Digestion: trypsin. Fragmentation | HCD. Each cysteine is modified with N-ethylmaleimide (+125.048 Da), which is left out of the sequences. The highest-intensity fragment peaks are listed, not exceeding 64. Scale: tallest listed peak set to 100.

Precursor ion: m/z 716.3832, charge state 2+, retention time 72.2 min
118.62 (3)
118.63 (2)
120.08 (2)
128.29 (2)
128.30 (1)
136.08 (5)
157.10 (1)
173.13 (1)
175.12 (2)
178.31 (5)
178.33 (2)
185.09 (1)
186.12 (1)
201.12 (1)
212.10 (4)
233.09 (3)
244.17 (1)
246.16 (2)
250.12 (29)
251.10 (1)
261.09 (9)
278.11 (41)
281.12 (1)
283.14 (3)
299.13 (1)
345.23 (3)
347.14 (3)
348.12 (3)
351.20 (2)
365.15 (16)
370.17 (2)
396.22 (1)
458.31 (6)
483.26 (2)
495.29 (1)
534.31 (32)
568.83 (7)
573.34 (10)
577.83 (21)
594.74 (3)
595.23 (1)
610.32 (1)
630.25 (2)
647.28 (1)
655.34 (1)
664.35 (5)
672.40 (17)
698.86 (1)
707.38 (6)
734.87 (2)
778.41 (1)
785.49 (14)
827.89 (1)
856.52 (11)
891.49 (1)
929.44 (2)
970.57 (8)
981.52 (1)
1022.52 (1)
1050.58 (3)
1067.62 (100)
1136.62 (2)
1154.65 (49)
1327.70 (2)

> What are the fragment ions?
y1 at 175.12 | y2 at 246.16 | y3 at 345.23 | y4 at 458.31 | y5 at 573.34 | y6 at 672.40 | y7 at 785.49 | y8 at 856.52 | y9 at 970.57 | y10 at 1067.62 | y10 2+ at 534.31 | y11 at 1154.65 | y11 2+ at 577.83 | b2 at 278.11 | b3 at 365.15 | b6 at 647.28 | y11-H2O 2+ at 568.83 | b2-NH3 at 261.09 | b3-H2O at 347.14 | b3-NH3 at 348.12 | b6-NH3 at 630.25 | a2 at 250.12 | precursor-H2O 2+ at 707.38 | int SP-CO at 157.10 | int SP at 185.09 | int PN at 212.10 | int YS-H2O at 233.09 | int YS at 251.10 | int SPN-H2O at 281.12 | int PNA at 283.14 | int SPN at 299.13 | int SPNA at 370.17 | int PNAL at 396.22 | int PNALV at 495.29 | int PNALVD at 610.32 | immonium Y at 136.08

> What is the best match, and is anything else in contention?
NYSPNALVDIVAR (99%)

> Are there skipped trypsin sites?
None present.

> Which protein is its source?
Elongator complex protein 3 (FGENESH: predicted gene_7.82, A0A0K3CKV5, Rhodotorula toruloides), residues 337 to 349; number of other genes with the same peptide: 3.

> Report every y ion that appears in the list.
y1, y2, y3, y4, y5, y6, y7, y8, y9, y10 and y11.

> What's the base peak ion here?
Peak at m/z 1067.62, assigned y10: the last 10 residues (PNALVDIVAR), charge 1+.